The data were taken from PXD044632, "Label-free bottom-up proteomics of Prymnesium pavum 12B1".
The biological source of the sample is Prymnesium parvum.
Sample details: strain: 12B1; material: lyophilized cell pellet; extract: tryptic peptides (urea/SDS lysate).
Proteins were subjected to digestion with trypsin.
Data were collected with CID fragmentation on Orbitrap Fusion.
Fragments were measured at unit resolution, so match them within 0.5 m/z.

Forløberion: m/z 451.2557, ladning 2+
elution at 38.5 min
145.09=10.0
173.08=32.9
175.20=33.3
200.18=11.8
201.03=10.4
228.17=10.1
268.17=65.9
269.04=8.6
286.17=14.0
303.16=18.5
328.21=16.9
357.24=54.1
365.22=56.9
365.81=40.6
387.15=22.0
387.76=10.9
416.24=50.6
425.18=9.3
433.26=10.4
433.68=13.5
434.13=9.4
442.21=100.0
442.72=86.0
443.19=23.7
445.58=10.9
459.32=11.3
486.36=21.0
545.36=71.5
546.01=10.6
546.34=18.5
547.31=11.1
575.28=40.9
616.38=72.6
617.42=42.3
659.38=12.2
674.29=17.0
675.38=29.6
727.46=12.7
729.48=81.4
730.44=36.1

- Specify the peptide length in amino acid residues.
  Number of residues: 8.

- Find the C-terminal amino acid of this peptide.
  Residue: arginine (R).

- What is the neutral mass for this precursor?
  900.497 Da, the result of (m/z minus 1.00728) times 2.

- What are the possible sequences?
  ATLAEIQR
Probability: 85%
Next best: ATIAELQR (prob. 15%)
I/L variants: identical fragment masses.

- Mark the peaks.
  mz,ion
442.21,p-H2O++
729.48,y6+
616.38,y5+
545.36,y4+
268.17,b3-H2O+
365.22,y6++
357.24,b4+
416.24,y3+
730.44,y6+ iso1
175.20,y1+
173.08,b2+
486.36,b5+
303.16,y2+
286.17,b3+
727.46,b7+
145.09,a2+

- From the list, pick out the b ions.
  b2, b3, b4, b5 and b7.

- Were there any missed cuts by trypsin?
  None were missed.